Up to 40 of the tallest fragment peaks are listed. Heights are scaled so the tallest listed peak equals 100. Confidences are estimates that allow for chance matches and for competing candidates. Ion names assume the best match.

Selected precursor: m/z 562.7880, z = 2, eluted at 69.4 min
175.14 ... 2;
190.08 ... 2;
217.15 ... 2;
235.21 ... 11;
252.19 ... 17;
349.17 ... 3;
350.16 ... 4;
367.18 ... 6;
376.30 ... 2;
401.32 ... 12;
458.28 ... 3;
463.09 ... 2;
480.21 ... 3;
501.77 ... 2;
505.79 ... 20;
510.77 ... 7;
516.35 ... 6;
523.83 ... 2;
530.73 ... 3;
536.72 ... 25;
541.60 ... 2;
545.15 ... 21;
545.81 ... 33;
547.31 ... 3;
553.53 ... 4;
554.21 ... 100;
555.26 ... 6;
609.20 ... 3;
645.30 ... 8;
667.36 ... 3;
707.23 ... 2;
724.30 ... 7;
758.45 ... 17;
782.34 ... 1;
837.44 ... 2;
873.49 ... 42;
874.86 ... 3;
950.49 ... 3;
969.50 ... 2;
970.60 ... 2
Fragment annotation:
y1+ +R: 175.14
y3+ +LI: 401.32
y4+ +D: 516.35
y5+ +E: 645.30
y6+ +L: 758.45
y7+ +D: 873.49
y8++ +H: 505.79
b2+ +NH: 252.19
b3+ +D: 367.18
b4+ +L: 480.21
b5+ +E: 609.20
b6+ +D: 724.30
b7+ +L: 837.44
b8+ +I: 950.49
b2-NH3+: 235.21
b3-H2O+: 349.17
b3-NH3+: 350.16
b6-NH3+: 707.23
parent-H2O++: 554.21
Rank 1: NHDLEDLIR
Confidence: confident
Next best: nothing close
PTMs: none; Elemental formula: C47H77N15O17; Error: -0.7 ppm; Backbone bonds with an ion: 8 of 8; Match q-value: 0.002; Species: Paratrimastix pyriformis; Precursor neutral mass: 1123.561 Da

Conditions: organism=Paratrimastix pyriformis. Sample conditions: material: cells; tmt channels: differential centrifugation subcellular fractions (LOPIT). Enzyme: trypsin. Peptides were fragmented with CID and the spectra were recorded on Orbitrap Fusion. Fragments were measured at unit resolution, so match them within 0.5 m/z.